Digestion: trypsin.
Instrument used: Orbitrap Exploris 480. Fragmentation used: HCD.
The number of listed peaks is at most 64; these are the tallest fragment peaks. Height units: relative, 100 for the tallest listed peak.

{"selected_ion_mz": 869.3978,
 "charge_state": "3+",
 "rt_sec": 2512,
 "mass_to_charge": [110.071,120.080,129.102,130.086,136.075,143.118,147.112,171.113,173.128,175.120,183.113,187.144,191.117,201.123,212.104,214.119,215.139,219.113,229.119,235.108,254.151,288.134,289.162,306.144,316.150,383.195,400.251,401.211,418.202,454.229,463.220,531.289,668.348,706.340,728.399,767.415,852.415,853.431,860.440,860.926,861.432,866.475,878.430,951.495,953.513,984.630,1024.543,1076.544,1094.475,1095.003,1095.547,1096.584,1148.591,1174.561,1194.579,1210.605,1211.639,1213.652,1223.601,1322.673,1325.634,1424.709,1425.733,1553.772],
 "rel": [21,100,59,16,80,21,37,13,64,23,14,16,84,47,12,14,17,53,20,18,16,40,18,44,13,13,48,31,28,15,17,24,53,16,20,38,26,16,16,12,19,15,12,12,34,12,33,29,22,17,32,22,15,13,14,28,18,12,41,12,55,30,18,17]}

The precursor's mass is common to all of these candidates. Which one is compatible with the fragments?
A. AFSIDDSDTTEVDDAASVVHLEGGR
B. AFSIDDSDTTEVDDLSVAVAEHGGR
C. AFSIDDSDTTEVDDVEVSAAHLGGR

The answer is AFSIDDSDTTEVDDAASVVHLEGGR, option A. Series b and y, matched ions: 18 for A, 10 for B and 10 for C.

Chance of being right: 0.99
Assignments: imm. H 110.071 | imm. F 120.080 | internal-SI-28 173.128 | y1 175.120 | internal-SI-18 183.113 | a2 191.117 | internal-SI 201.123 | b2 219.113 | internal-ID 229.119 | internal-FS 235.108 | b3-18 288.134 | y3 289.162 | b3 306.144 | internal-SID 316.150 | b4-18 401.211 | y4 418.202 | internal-FSID 463.220 | y5 531.289 | y6 668.348 | y7 767.415 | y8 866.475 | y17^2+ 878.430 | y9 953.513 | y10 1024.543 | y21^2+ 1094.475 | b21^2+ 1095.003 | y12 1210.605 | y13 1325.634 | y14 1424.709 | y15 1553.772